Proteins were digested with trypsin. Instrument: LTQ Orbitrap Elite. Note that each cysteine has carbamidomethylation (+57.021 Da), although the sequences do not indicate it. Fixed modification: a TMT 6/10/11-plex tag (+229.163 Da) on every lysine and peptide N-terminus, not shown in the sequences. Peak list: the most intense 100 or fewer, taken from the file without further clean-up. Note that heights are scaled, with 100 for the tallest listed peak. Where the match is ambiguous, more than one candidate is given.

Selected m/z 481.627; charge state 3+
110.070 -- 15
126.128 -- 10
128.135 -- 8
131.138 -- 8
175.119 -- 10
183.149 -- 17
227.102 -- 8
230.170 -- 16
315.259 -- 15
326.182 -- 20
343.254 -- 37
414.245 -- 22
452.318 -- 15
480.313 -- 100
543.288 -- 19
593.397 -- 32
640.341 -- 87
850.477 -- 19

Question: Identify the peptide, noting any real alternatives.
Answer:
1. IHIPLPEAPAR (confident)

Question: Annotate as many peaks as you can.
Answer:
imm H 110.070
reporter ion 126.128
reporter ion 128.135
reporter ion 131.138
y1 175.119
internal PE 227.102
whole tag 230.170
a1 315.259
y3-NH3 326.182
b1 343.254
y4 414.245
a2 452.318
y5 543.288
b3 593.397
y6 640.341
y8 850.477

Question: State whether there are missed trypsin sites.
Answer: None.

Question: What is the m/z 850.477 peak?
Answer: m/z 850.477 corresponds to y8, i.e. the last 8 residues (PLPEAPAR), charge 1+.

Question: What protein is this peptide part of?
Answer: vesicle-fusing ATPase (MGAL_10B041428, A0A8B6GF72), residues 312 to 322.

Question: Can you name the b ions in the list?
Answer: b1 and b3.